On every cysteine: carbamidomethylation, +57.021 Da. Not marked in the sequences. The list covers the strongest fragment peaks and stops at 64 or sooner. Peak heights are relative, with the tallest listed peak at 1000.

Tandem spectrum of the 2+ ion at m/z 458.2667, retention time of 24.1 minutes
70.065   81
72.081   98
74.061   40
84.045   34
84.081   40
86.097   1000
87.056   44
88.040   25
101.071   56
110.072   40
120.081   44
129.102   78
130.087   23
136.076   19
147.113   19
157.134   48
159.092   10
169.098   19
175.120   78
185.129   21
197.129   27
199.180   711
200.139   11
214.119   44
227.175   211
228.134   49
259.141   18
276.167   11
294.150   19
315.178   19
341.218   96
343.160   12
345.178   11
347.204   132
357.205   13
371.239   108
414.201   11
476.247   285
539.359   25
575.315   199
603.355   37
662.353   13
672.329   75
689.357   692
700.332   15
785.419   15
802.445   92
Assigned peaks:
Imm-L/I: 86.097
a2: 199.180
y6: 689.357
y4: 476.247
b2: 227.175
y5: 575.315
y3: 347.204
Imm-V: 72.081
b3: 341.218
y7: 802.445
y1: 175.120
y6-NH3: 672.329
int(LN): 228.134
Imm-N: 87.056
int(NV): 214.119
Imm-T: 74.061
Imm-E-H2O: 84.045
y2-NH3: 259.141
y7-NH3: 785.419
int(NVE): 343.160
int(LN-CO): 200.139
y2: 276.167
int(NVEA): 414.201
Best hit: LLNVEATR
Confidence in the match: 99%
Alternatives: nothing close
Chemical formula: C39H70N12O13 | Calculated mass: 914.5185 Da | Precursor mass error: +0.3 ppm | Share of listed intensity explained: 83% | Cleavages seen: 7 of 7 | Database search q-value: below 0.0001 | Source protein: RmlD-like substrate binding domain-containing protein (SMACR_03246, A0A8S8ZUG2) | Precursor neutral mass: 914.519 Da | Order not fixed by the main ion series: none

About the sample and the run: Species: Sordaria macrospora. Experimental condition: strain: R19027 (wild type); genotype: wild type; genome: PRJNA391581; material: mycelium; time: 7 days; medium: BMM liquid medium; method: trypsin digestion, pH 8. Cleaved with trypsin.